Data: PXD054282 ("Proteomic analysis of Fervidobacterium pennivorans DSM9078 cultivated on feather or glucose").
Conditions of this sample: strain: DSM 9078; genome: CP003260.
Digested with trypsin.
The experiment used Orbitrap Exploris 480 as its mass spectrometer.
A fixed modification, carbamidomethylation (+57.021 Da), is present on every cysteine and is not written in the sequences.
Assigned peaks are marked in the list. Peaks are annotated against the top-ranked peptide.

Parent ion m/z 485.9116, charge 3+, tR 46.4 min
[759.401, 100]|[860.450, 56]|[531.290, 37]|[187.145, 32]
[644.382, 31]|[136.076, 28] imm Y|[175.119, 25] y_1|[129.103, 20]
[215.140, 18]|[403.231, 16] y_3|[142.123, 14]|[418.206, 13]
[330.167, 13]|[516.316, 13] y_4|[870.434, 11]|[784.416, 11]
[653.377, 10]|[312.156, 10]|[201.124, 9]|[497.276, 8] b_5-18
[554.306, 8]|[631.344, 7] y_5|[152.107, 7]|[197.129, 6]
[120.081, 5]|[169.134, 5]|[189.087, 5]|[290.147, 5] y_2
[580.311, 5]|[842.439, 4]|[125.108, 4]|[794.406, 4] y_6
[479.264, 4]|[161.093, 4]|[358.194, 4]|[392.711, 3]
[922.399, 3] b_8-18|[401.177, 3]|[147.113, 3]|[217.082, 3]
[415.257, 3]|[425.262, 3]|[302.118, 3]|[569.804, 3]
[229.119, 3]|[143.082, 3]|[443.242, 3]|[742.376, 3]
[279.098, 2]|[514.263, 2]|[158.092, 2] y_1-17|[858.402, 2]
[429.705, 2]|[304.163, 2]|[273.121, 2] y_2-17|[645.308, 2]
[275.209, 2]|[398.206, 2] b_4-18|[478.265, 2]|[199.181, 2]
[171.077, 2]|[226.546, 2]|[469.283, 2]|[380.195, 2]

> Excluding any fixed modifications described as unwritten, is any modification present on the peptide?
Yep: oxidation on M6.

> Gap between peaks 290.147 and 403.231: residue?
Gap 113.084: leucine or isoleucine (L/I), residue mass 113.084.

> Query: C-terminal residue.
R = arginine.

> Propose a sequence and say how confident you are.
EGTKVM[Oxidation]YDILDR (99%)